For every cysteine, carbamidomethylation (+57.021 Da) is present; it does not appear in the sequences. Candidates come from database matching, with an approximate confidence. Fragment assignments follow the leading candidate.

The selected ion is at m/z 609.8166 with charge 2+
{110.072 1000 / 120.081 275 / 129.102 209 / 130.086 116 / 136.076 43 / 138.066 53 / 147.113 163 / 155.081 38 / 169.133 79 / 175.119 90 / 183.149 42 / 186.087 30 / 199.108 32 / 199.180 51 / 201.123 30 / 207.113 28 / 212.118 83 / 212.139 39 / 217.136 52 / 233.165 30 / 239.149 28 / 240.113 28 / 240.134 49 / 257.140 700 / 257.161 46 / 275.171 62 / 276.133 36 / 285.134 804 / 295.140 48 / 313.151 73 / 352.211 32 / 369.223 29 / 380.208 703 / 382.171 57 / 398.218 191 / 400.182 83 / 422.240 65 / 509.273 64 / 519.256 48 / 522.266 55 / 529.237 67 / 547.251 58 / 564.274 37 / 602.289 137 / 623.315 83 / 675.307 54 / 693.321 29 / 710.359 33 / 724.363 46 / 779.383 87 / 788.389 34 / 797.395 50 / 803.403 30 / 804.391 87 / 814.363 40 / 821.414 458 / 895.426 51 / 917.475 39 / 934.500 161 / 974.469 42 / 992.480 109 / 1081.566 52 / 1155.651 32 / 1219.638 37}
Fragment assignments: 147.11 is y1, 275.17 is y2, 422.24 is y3, 509.27 is y4, 623.32 is y5, 724.36 is y6, 821.41 is y7, 934.50 is y8, 1081.57 is y9, 285.13 is b2, 398.22 is b3, 710.36 is b6, 797.40 is b7, 129.10 is y1-H2O, 130.09 is y1-NH3, 257.16 is y2-H2O, 803.40 is y7-H2O, 804.39 is y7-NH3, 917.48 is y8-NH3, 380.21 is b3-H2O, 779.38 is b7-H2O, 257.14 is a2, 199.11 is internal PT, 276.13 is internal FQ, 295.14 is internal PTN-H2O, 313.15 is internal PTN, 400.18 is internal PTNS, 547.25 is internal PTNSF, 675.31 is internal PTNSFQ, 110.07 is imm(H), 120.08 is imm(F)
Best candidate: HFIPTNSFQK (prob. 99%)
Modifications: none; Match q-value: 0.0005

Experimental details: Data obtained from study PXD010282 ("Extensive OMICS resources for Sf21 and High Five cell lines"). Organisms in this study: Spodoptera frugiperda and Trichoplusia ni. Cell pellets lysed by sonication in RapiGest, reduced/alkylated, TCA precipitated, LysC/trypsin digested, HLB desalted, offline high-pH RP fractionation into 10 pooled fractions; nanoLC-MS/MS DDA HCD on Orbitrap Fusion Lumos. Recorded for this sample: strain: Sf21; material: cells; extract: tryptic peptides, high pH reversed-phase prefractionated; method: MaxQuant Andromeda peak list, HCD FTMS. Digestion: trypsin. Where isotope peaks gave a fragment's charge, it was converted to its singly charged m/z.